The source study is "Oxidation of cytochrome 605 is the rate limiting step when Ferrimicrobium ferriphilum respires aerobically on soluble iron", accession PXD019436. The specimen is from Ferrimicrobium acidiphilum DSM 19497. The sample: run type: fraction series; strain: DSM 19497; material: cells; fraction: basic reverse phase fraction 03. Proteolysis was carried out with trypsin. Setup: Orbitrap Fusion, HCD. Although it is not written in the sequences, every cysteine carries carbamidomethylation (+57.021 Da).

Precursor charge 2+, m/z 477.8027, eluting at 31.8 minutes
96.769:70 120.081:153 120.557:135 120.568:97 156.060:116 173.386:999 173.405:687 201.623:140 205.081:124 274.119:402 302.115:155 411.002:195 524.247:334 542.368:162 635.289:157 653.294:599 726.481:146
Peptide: LDAIGKLPK
Posterior probability: 65%
Alternatives: none
Interpreted peaks: 542.368 = y5, 726.481 = y7